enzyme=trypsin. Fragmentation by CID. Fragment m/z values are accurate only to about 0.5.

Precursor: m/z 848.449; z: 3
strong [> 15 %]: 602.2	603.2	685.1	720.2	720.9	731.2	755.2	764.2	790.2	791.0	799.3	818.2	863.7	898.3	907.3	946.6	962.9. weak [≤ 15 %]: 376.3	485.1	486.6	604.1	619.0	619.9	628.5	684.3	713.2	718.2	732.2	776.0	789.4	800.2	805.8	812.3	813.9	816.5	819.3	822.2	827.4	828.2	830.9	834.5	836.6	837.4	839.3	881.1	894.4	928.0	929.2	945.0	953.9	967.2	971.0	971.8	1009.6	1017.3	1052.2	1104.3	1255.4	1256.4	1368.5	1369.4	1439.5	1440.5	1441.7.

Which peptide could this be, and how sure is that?
(tmt)-MMILYC(cam)TLLASAQSEPEK(tmt)
Confidence: 99%

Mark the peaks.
{"376.3": "y1", "602.2": "y3", "731.2": "y4", "818.2": "y5", "946.6": "y6", "1017.3": "y7", "1104.3": "y8", "718.2": "b4", "1255.4": "b8", "1368.5": "b9", "685.1": "b9++", "1439.5": "b10", "720.2": "b10++", "764.2": "b11++", "799.3": "b12++", "863.7": "b13++", "907.3": "b14++", "971.8": "b15++", "713.2": "y4-H2O", "790.2": "b12-H2O++", "755.2": "b11-H2O++ or b11-NH3++", "898.3": "b14-H2O++ or b14-NH3++", "962.9": "b15-H2O++ or b15-NH3++", "603.2": "y3 13C", "732.2": "y4 13C", "819.3": "y5 13C", "1256.4": "b8 13C"}

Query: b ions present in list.
b4, b8, b9, b10, b11, b12, b13, b14 and b15.